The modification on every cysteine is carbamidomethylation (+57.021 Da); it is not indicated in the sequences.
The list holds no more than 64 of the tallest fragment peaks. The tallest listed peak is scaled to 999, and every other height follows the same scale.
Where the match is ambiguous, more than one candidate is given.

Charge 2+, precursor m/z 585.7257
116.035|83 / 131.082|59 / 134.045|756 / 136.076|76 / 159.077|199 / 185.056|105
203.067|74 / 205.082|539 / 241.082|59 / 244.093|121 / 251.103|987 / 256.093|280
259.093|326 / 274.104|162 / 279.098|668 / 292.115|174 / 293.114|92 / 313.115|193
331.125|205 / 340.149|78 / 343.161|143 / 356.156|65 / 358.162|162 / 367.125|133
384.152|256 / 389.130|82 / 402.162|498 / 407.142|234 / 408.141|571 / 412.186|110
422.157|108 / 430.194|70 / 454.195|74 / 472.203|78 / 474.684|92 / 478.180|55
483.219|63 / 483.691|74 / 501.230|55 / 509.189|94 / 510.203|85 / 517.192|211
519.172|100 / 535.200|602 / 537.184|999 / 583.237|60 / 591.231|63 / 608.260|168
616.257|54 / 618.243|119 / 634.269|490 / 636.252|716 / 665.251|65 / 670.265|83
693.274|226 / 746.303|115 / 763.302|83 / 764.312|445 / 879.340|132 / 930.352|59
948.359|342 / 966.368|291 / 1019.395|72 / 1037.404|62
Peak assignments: 134.045: y1 +D, 205.082: y2 +A, 292.115: y3 +S, 407.142: y4 +D, 478.180: y5 +A, 535.200: y6 +G, 634.269: y7 +V, 279.098: b2 +DY, 408.141: b3 +E, 537.184: b4 +E, 636.252: b5 +V, 693.274: b6 +G, 764.312: b7 +A, 879.340: b8 +D, 966.368: b9 +S, 1037.404: b10 +A, 116.035: y1-H2O, 274.104: y3-H2O, 389.130: y4-H2O, 517.192: y6-H2O, 616.257: y7-H2O, 519.172: b4-H2O, 618.243: b5-H2O, 746.303: b7-H2O, 948.359: b9-H2O, 1019.395: b10-H2O, 251.103: a2, 509.189: a4, 608.260: a5, 131.082: SA-CO internal, 159.077: SA internal, 185.056: DS-H2O internal, 203.067: DS internal, 241.082: EE-H2O internal, 244.093: GAD internal, 259.093: EE internal, 293.114: YE internal, 331.125: GADS internal, 340.149: EEV-H2O internal, 343.161: VGAD internal, 358.162: EEV internal, 422.157: YEE internal, 136.076: immonium Y
Sequence: DYEEVGADSAD
Estimated confidence: near certain, 99%
Alternative assignments: none close
Modifications: none
Theoretical neutral mass: 1169.4360 Da
Precursor error: +0.7 ppm
Source protein: Tubulin alpha-1C chain (TUBA1C, Q9BQE3)
Precursor neutral mass: 1169.437 Da
Order taken from the database: D1-Y2

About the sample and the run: The material is from Homo sapiens. The fragments were produced by HCD.